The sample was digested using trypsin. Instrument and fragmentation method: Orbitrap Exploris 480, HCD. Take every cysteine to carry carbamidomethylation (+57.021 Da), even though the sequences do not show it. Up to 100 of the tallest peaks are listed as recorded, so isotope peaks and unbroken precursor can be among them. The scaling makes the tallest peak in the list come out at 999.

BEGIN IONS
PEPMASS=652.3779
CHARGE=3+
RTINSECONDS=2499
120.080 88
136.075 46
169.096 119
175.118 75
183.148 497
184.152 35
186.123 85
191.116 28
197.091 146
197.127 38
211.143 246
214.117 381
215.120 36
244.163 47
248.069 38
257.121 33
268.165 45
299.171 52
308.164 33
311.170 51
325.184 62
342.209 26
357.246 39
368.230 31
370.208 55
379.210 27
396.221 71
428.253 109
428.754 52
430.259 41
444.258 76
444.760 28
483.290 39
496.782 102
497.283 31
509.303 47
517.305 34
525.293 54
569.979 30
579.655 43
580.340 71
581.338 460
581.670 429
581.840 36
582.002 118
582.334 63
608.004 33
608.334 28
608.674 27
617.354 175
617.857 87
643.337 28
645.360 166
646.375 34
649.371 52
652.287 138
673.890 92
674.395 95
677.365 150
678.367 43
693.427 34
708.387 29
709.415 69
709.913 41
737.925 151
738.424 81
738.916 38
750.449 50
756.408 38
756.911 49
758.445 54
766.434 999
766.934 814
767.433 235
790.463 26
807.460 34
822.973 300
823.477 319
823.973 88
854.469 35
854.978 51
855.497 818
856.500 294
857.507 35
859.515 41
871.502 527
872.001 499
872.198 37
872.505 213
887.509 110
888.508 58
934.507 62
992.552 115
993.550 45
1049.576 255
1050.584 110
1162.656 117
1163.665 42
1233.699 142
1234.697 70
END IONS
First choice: VNPLGGAIALGHPLGATGAIR
Estimated probability: 99%
PTMs: none | Theoretical neutral mass: 1954.1112 Da | Precursor error: +0.3 ppm | Explained intensity: 83% | Cleavages seen: 15 of 20 | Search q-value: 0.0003
Fragment annotation: 175.12 (y1) | 183.15 (internal PL-CO) | 184.15 (internal PL-CO isotope) | 186.12 (a2) | 197.09 (b2-NH3) | 211.14 (internal PL) | 214.12 (b2) | 215.12 (b2 isotope) | 268.17 (internal PLG) | 299.17 (internal LGGA) | 311.17 (b3) | 325.18 (internal NPL) | 342.21 (y3-NH3) | 396.22 (internal PLGGA) | 428.25 (y9²⁺) | 428.75 (y9²⁺ isotope) | 496.78 (y10²⁺) | 497.28 (y10²⁺ isotope) | 509.30 (internal PLGGAI) | 517.31 (y5) | 525.29 (y11²⁺) | 581.34 (y19³⁺) | 581.67 (y19³⁺ isotope) | 582.00 (y19³⁺ 2nd isotope) | 582.33 (y19³⁺ 3rd isotope) | 617.35 (y13²⁺) | 617.86 (y13²⁺ isotope) | 645.36 (y7) | 646.38 (precursor-H2O³⁺) | 673.89 (y14²⁺) | 674.40 (y14²⁺ isotope) | 709.42 (y15²⁺) | 709.91 (y15²⁺ isotope) | 737.93 (y16²⁺) | 738.42 (y16²⁺ isotope) | 758.45 (y8) | 766.43 (y17²⁺) | 766.93 (y17²⁺ isotope) | 767.43 (y17²⁺ 2nd isotope) | 822.97 (y18²⁺) | 823.48 (y18²⁺ isotope) | 823.97 (y18²⁺ 2nd isotope) | 855.50 (y9) | 856.50 (y9 isotope) | 857.51 (y9 2nd isotope) | 871.50 (y19²⁺) | 872.00 (y19²⁺ isotope) | 872.51 (y19²⁺ 2nd isotope) | 992.55 (y10) | 993.55 (y10 isotope) | 1049.58 (y11) | 1050.58 (y11 isotope) | 1162.66 (y12) | 1163.67 (y12 isotope) | 1233.70 (y13) | 1234.70 (y13 isotope)